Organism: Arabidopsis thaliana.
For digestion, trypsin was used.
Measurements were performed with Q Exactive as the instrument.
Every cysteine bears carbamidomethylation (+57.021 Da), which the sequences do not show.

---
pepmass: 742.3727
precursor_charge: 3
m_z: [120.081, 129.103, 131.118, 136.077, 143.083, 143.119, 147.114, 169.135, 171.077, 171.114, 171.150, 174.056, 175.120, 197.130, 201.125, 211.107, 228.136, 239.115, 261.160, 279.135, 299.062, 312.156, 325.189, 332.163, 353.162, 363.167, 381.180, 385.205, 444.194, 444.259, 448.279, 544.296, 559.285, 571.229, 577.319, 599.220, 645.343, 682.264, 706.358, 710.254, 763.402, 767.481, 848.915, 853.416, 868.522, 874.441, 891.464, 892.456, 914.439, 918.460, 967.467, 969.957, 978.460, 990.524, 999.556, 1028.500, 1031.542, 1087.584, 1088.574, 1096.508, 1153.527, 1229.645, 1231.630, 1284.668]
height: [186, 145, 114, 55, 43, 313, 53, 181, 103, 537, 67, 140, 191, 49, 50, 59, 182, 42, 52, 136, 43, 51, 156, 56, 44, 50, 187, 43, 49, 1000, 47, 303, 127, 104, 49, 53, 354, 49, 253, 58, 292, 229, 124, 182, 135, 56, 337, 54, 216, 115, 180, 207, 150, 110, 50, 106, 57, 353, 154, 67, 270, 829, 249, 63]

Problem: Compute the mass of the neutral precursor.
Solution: The expression (m/z − 1.00728) × 3 evaluates to 2224.096 Da.

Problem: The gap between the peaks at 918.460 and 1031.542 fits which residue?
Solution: The residue mass of leucine or isoleucine (L/I) is 113.084, which matches the gap of 113.082.

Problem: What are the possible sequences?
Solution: VAVQMNDTHPTLCIPELMR - 99%

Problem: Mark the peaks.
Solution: {"175.12": "y1", "645.34": "y5", "918.46": "y7", "1031.54": "y8", "1229.65": "y10", "848.92": "y14++", "914.44": "y15++", "978.46": "y16++", "171.11": "b2", "969.96": "y16-NH3++", "143.12": "a2"}